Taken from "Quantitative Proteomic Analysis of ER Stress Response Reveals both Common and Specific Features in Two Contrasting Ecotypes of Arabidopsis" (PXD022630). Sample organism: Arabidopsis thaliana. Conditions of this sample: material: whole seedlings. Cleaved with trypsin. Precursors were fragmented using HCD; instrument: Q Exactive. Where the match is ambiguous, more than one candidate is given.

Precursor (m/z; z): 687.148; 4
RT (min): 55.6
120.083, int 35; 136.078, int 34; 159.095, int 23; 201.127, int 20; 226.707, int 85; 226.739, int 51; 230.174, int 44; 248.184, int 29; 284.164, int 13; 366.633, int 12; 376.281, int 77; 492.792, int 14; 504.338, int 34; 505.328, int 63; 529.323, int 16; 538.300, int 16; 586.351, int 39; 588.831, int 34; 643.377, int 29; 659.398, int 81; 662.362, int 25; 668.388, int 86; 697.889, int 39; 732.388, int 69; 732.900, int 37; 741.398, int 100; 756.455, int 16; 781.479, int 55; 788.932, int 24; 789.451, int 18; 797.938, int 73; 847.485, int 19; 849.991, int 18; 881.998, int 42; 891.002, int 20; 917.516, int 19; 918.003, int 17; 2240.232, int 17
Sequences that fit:
1. (tmt)-DM(ox)K(tmt)PETFASLVSAILYEK(tmt) | 99%
Molecular formula: C117[13C]12H208N23[15N]3O36S
Calculated monoisotopic mass: 2744.5279 Da
Matched intensity: 67%
Backbone bonds with an ion: 12 of 17
Measured neutral mass: 2744.563 Da
Order not fixed by the main ion series: D1-E5, A13-I14
Annotated peaks:
m/z 376.281: y(1)
m/z 505.328: y(2)
m/z 668.388: y(3)
m/z 781.479: y(4)
m/z 538.300: b(5)^2
m/z 588.831: b(6)^2
m/z 662.362: b(7)^2
m/z 697.889: b(8)^2
m/z 741.398: b(9)^2
m/z 797.938: b(10)^2
m/z 847.485: b(11)^2
m/z 891.002: b(12)^2
m/z 732.388: b(9)-H2O^2
m/z 732.900: b(9)-NH3^2
m/z 788.932: b(10)-H2O^2
m/z 789.451: b(10)-NH3^2
m/z 881.998: b(12)-H2O^2
m/z 917.516: b(13)-H2O^2
m/z 918.003: b(13)-NH3^2
m/z 201.127: internal SL
m/z 120.083: imm. F
m/z 136.078: imm. Y
m/z 230.174: tag ion